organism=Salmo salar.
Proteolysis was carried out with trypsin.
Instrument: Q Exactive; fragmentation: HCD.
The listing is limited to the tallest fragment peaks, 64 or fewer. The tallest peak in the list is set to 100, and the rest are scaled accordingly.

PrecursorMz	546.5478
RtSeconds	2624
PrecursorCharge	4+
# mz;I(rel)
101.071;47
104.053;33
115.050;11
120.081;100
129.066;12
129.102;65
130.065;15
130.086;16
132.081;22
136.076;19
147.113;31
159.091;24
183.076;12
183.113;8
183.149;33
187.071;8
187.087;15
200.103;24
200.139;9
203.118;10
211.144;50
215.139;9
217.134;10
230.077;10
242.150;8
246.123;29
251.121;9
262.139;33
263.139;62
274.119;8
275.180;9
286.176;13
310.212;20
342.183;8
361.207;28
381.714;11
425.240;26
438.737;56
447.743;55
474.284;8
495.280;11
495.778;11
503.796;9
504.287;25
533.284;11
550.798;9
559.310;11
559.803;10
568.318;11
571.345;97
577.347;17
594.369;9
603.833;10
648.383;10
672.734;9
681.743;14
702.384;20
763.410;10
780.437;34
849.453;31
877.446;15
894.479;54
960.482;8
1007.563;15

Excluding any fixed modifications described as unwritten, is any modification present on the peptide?
The answer is no.

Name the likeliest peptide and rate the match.
QVRPIADNLQAQFMPLVDK (prob. 99%)

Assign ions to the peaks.
a1 at 101.071, imm(M) at 104.053, imm(F) at 120.081, y1-H2O at 129.102, y1-NH3 at 130.086, y1 at 147.113, PI-CO internal at 183.149, AD internal at 187.071, QA internal at 200.103, a2 at 200.139, PI internal at 211.144, DN internal at 230.077, LQ internal at 242.150, y2 at 262.139, y5^2+ at 286.176, PLV internal at 310.212, MPL internal at 342.183, y3 at 361.207, b7-H2O^2+ at 381.714, PLVD internal at 425.240, b8-H2O^2+ at 438.737, b8^2+ at 447.743, b9-H2O^2+ at 495.280, b9-H2O^2+ iso1 at 495.778, b9^2+ at 504.287, b10-H2O^2+ at 559.310, b10-NH3^2+ at 559.803, b10^2+ at 568.318, y5 at 571.345, b5-NH3 at 577.347, b5 at 594.369, b11^2+ at 603.833, b6-NH3 at 648.383, y6 at 702.384, b7-NH3 at 763.410, b7 at 780.437, y7 at 849.453, b8-NH3 at 877.446, b8 at 894.479, y8-NH3 at 960.482, b9 at 1007.563

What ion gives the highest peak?
The ion imm(F) gives the peak at m/z 120.081; it corresponds to the immonium ion of phenylalanine.

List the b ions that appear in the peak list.
b5, b7, b8, b9, b10 and b11.